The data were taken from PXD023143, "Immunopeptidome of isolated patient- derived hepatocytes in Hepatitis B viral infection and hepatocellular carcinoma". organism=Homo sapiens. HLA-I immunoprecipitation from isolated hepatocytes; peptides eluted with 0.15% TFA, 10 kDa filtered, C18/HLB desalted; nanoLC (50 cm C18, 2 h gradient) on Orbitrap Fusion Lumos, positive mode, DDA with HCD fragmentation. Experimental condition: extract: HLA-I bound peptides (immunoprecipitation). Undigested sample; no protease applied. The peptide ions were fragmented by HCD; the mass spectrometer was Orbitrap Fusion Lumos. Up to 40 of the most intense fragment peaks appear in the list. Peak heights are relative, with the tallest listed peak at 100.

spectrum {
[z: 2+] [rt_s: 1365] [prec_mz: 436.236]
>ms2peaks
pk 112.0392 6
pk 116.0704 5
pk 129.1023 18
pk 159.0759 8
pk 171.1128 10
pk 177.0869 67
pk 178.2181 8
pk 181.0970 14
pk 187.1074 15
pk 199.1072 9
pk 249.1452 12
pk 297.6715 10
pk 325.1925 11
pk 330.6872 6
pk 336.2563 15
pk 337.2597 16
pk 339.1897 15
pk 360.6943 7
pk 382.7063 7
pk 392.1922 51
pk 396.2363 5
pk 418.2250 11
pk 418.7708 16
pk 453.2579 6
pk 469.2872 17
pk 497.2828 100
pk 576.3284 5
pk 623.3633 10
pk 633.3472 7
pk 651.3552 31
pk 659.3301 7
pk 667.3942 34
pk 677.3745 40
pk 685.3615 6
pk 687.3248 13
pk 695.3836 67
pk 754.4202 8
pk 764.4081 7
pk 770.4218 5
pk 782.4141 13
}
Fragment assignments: 177.0869 y(2) +SA, 770.4218 y(8), 199.1072 b(2) +TP, 497.2828 b(5) +RAA, 249.1452 b(5)^2+, 297.6715 b(6)^2+ +P, 695.3836 b(7) +T, 782.4141 b(8) +S, 159.0759 y(2)-H2O, 181.0970 b(2)-H2O, 576.3284 b(6)-H2O, 677.3745 b(7)-H2O, 339.1897 b(7)-H2O^2+, 764.4081 b(8)-H2O, 382.7063 b(8)-H2O^2+, 171.1128 a(2), 469.2872 a(5), 754.4202 a(8), 396.2363 int(PRAA)
Proposed peptide: TPRAAPTSA, 99%
Theoretical neutral mass: 870.4559 Da
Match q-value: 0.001
Protein: Protein Red (IK, Q13123)
Taxon: Homo sapiens
Precursor neutral mass: 870.457 Da
Order taken from the database: R3-A5